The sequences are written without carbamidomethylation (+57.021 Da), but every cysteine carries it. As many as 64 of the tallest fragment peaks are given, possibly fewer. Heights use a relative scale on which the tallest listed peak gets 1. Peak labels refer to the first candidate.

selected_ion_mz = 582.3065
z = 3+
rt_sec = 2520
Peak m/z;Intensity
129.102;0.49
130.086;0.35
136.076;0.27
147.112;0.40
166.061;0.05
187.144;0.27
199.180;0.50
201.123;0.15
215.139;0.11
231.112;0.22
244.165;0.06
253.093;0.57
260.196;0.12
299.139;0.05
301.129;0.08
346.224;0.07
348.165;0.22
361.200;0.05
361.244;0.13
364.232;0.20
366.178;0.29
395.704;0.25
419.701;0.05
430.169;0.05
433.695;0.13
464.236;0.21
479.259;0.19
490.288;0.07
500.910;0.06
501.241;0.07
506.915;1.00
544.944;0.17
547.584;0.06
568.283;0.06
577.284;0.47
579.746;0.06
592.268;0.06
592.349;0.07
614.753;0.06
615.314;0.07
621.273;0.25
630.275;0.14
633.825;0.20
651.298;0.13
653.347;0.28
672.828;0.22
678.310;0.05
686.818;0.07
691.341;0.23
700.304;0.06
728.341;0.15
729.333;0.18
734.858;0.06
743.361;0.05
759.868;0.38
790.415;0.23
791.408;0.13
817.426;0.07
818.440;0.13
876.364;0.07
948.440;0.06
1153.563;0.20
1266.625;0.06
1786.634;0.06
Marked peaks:
| m/z | ion |
|---|---|
| 506.915 | y12^3 |
| 253.093 | int. HD |
| 199.180 | a2 |
| 129.102 | y1-18 |
| 577.284 | y9^2 |
| 147.112 | y1 |
| 759.868 | y12^2 |
| 130.086 | y1-17 |
| 366.178 | int. IHD |
| 653.347 | y5 |
| 187.144 | int. TL-28 |
| 136.076 | imm. Y |
| 395.704 | y6^2 |
| 790.415 | y6 |
| 691.341 | y11^2 |
| 464.236 | y7^2 |
| 633.825 | y10^2 |
| 1153.563 | y9 |
| 364.232 | b3 |
| 479.259 | b4 |
| 818.440 | b7 |
| 361.244 | y3 |
| 260.196 | y2 |
| 215.139 | int. TL |
| 301.129 | int. HY |
| 490.288 | y4 |
| 592.349 | b5 |
| 346.224 | b3-18 |
| 568.283 | y9-18^2 |
| 1266.625 | y10 |
| 430.169 | int. HYE |
| 743.361 | b12^2 |
Proposed sequence: LIHDLPEHHYETLK
Conf.: 0.99
Modifications: none
Calculated monoisotopic mass: 1743.8944 Da
Error: +1.9 ppm
Taxon: Homo sapiens
Precursor neutral mass: 1743.898 Da

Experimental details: The biological source of the sample is Homo sapiens. Sample details: strain: LoVo. Proteins were cut into peptides with trypsin. Fragmentation | HCD.